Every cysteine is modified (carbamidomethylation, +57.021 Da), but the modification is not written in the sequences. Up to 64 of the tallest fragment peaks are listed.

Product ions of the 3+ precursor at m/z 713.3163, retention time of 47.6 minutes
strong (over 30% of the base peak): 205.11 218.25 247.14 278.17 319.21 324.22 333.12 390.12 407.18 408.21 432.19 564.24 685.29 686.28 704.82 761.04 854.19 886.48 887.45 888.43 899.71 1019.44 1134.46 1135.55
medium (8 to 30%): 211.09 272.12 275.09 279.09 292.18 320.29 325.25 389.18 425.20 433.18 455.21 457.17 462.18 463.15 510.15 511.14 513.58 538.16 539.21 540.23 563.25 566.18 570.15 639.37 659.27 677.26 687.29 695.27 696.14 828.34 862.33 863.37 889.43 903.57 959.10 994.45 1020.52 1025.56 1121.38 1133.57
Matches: {"GFQVADFSGHEYDPYFMK": "strong"}
PTMs: none | Chemical formula: C100H132N22O29S | Theoretical neutral mass: 2136.9251 Da | Explained intensity: 23% | Backbone bonds with an ion: 8 of 17 | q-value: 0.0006 | Source protein: Protein DltD (dltD, P39578) | Protein positions: 346-363 | Organism: Bacillus subtilis | Precursor neutral mass: 2136.927 Da
Peaks accounted for:
205.11 b2
278.17 y2
333.12 b3
407.18 y3-18
425.20 y3
432.19 b4
455.21 b9^2
685.29 y5
686.28 y5 iso1
761.04 y12^2
854.19 y14^2
903.57 y15^2

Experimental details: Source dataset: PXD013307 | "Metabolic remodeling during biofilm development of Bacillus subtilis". Material from Bacillus subtilis subsp. subtilis NCIB 3610 = ATCC 6051 = DSM 10 was analysed. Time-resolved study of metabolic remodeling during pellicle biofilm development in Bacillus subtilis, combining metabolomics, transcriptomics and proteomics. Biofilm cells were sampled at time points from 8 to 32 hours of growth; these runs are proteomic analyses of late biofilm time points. Experimental condition: strain: NCIB 3610; material: pellicle biofilm cells; time: 32 h. The protease used was trypsin. Fragmentation was done with HCD. Fragment masses are of low resolution, good to about 0.5 m/z.